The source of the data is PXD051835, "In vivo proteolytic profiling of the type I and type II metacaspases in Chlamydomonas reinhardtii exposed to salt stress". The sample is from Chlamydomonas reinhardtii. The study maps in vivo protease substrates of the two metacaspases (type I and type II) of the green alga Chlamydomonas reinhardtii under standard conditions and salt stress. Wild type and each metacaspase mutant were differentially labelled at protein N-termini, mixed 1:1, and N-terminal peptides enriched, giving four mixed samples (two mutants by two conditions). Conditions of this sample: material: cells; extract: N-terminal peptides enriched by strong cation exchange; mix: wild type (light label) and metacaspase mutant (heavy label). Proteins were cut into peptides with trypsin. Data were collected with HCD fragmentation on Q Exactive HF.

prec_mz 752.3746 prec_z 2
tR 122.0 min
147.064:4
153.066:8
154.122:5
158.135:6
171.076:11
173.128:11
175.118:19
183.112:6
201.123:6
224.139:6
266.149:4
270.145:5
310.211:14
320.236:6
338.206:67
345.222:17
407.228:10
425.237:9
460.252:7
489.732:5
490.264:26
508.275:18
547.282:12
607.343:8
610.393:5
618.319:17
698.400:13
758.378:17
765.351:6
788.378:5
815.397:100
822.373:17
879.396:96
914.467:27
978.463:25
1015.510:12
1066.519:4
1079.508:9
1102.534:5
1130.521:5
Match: (pyro)-QLLSTVGGM(ox)ASDAVR (confidence 99%)
Calculated mass: 1502.7399 Da
Mass error: -3.5 ppm
From protein: DUF7906 domain-containing protein (CHLRE_10g463300v5, A0A2K3DC25)
Neutral mass: 1502.735 Da
Stretches of unproven order: Q1-L3, A13-V14
Peak identities:
int. LS-28 173.128
y1 175.118
int. LS-18 183.112
int. LS 201.123
a3 310.211
b3 338.206
y3 345.222
b4-18 407.228
b4 425.237
y4 460.252
y10(2+) 489.732
b5-18 508.275
y5 547.282
b6-18 607.343
y6 618.319
y8-64 758.378
y7 765.351
y9-64 815.397
y8 822.373
y9 879.396
y10-64 914.467
y10 978.463
y11-64 1015.510
y11 1079.508